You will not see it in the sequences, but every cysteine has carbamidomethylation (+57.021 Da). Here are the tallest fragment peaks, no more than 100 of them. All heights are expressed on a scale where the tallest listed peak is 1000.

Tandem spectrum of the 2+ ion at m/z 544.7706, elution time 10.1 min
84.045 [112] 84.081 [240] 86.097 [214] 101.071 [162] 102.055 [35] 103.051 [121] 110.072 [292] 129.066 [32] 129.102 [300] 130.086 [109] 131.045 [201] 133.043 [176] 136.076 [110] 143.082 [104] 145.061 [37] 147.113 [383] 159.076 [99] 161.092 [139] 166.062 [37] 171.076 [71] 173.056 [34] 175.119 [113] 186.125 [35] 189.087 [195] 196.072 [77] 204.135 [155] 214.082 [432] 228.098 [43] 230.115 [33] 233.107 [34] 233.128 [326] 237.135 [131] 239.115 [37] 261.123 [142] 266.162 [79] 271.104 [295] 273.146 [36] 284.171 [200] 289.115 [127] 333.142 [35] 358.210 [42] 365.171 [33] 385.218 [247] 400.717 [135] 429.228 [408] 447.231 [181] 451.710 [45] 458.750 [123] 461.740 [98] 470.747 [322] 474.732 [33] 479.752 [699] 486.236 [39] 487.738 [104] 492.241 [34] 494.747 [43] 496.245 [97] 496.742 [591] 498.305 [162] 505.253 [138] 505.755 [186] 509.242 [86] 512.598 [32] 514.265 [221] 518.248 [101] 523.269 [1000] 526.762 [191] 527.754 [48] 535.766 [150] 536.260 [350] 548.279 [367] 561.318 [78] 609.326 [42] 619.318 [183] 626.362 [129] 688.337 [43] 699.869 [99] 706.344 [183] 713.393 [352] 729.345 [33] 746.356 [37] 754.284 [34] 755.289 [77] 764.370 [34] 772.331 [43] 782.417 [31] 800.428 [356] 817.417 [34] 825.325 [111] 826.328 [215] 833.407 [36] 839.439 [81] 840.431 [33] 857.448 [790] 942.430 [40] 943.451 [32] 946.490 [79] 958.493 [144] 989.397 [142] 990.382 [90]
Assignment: [+43.0058]-STGSSQLTHK
Conf.: confident
Not ruled out: none
Molecular formula: C43H73N15O18; Mass error: +0.8 ppm; Protein match: Tyrosine-protein kinase BAZ1B (BAZ1B, Q9UIG0); Location: 54-63; Neutral mass: 1087.527 Da; Order taken from the database: none
Explained peaks: 84.045 = Imm-Q-NH3 | 84.081 = Imm-K-NH3 | 86.097 = Imm-L/I | 101.071 = Imm-Q | 103.051 = a1 | 110.072 = Imm-H | 129.102 = y1-H2O | 130.086 = y1-NH3 | 131.045 = b1 | 145.061 = internal-GS | 147.113 = y1 | 159.076 = internal-TG | 214.082 = b2-H2O | 239.115 = internal-TH | 266.162 = y2-H2O | 271.104 = b3-H2O | 284.171 = y2 | 289.115 = b3 | 333.142 = internal-TGSS | 385.218 = y3 | 400.717 = y7²⁺ | 429.228 = y8²⁺ | 470.747 = y9-H2O²⁺ | 479.752 = y9²⁺ | 498.305 = y4 | 535.766 = p-H2O²⁺ | 536.260 = p-NH3²⁺ | 626.362 = y5 | 713.393 = y6 | 782.417 = y7-H2O | 800.428 = y7 | 839.439 = y8-H2O | 857.448 = y8 | 942.430 = b9 | 958.493 = y9

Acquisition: Organism of origin: Homo sapiens. Sample conditions: strain: U2OS; treatment: hydroxyurea; time: 2 h; extract: His10-SUMO-2 conjugate purification (denaturing). Enzyme: trypsin. Fragment ions were generated by HCD.